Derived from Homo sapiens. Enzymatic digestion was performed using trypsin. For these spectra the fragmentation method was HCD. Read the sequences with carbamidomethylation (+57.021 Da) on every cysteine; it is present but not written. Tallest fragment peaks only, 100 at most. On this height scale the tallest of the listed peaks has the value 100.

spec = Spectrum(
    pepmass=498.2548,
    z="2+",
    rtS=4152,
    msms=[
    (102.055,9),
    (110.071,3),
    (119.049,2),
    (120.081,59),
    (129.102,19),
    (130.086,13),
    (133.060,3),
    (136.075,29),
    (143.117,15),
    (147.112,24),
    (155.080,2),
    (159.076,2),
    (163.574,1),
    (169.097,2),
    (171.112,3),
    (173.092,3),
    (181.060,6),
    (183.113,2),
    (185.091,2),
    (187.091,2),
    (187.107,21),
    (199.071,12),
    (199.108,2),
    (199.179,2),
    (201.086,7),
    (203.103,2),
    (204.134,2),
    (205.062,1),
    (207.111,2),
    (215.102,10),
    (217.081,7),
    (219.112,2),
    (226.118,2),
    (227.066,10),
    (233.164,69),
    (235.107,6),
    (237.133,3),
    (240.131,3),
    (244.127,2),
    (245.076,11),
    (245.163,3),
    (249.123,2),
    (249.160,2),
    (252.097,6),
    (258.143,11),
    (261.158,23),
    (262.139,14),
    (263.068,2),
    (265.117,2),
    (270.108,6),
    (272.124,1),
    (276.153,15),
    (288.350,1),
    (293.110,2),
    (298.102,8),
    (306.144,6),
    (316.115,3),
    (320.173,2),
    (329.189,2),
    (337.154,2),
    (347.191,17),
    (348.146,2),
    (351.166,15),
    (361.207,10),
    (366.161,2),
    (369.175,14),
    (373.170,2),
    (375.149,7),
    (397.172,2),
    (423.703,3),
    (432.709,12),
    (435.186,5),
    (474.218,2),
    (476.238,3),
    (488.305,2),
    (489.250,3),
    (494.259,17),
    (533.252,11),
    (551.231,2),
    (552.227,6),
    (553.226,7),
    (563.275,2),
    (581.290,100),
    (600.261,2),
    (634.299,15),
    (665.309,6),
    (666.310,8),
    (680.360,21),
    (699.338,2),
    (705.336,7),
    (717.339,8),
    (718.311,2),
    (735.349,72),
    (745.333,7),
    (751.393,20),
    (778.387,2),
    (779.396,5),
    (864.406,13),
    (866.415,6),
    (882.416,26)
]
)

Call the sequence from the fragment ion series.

The 2+ precursor ion, m/z 498.2548, has neutral mass 994.495 Da.

y series from the C-terminal end, starting value H2O + H+ (19.018):
y1 147.112: +128.094 = K
y2 262.139: +115.027 = tentatively D
y3 361.207: +99.068 = V
y4 476.238: +115.031 = D
y5 533.252: +57.014 = G
y6 634.299: +101.047 = T
y7 735.349: +101.050 = T
y8 882.416: +147.067 = F
Last y ion to whole peptide (MH+): 113.09 = L/I

The steps fix LFTTGDV(115.027 Da)K, where a mass stands for residues that they leave open. Leu and Ile weigh the same, so both are written L.

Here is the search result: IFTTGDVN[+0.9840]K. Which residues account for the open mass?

N[+0.9840] weighs 115.027, for the gap of 115.027.
Peptide mass: 994.497 Da (calculated).

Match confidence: very high, 99%
Fragment matches:
F immonium 120.081
y1-H2O 129.102
y1-NH3 130.086
y1 147.112
a2 233.164
y2-H2O 244.127
b2 261.158
y2 262.139
int(GDV) 272.124
y3 361.207
int(TGDV) 373.170
int(TTGD) 375.149
y8-H2O 2+ 432.709
y4 476.238
precursor-H2O 2+ 489.250
y5 533.252
y6 634.299
y7-H2O 717.339
y7-NH3 718.311
y7 735.349
y8-H2O 864.406
y8 882.416